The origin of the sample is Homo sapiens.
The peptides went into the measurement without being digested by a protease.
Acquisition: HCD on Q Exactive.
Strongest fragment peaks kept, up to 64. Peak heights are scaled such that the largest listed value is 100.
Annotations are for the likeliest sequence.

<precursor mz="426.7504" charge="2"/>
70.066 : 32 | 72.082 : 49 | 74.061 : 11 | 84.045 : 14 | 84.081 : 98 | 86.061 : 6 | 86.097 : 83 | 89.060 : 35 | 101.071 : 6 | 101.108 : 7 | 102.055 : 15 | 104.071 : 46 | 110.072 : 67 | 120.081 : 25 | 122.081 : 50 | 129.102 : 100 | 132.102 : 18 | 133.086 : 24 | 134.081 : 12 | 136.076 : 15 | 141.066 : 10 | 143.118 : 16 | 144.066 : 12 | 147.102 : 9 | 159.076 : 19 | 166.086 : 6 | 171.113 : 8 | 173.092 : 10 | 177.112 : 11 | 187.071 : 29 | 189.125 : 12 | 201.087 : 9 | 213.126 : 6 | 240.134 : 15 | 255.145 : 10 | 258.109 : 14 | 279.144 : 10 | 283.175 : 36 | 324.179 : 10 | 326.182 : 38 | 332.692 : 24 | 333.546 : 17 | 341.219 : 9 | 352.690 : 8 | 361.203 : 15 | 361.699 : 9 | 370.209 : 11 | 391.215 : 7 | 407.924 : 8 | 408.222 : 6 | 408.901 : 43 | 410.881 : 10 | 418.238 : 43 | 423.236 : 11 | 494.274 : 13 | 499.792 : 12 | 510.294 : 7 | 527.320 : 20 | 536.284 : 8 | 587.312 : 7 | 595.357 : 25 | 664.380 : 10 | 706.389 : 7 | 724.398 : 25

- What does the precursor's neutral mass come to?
  Taking the proton mass 1.00728 off the m/z and then multiplying by 2 gives 851.486 Da.

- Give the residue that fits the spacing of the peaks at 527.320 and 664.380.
  For a gap of 137.060, the match is histidine (H), with residue mass 137.059.

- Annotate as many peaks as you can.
  K-NH3 immonium: 84.081
L/I immonium: 86.097
H immonium: 110.072
V immonium: 72.082
p-NH3 2+: 418.238
y3: 326.182
y6: 595.357
y7: 724.398
b6 2+: 332.692
b5: 527.320
y1: 132.102
b2-H2O: 240.134
E immonium: 102.055
b7 2+: 361.203
E-H2O immonium: 84.045
y2: 189.125
b6-NH3 2+: 324.179
b6: 664.380
y2-H2O: 171.113
b7-NH3 2+: 352.690
y7-H2O: 706.389
a1: 101.108
b5-NH3: 510.294
y4 2+: 213.126

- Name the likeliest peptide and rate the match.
  KEAVVHGL
Reliability: firm, 99%
Alternative assignments: none found

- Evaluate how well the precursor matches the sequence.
  We calculate m/z 426.7505, so the error is -0.3 ppm.

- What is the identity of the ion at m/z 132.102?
  The ion at m/z 132.102 is y1, corresponding to the last residue (L), charge 1+.

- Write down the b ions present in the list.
  b5, b6 and b7.

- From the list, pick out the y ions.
  y1, y2, y3, y4, y6 and y7.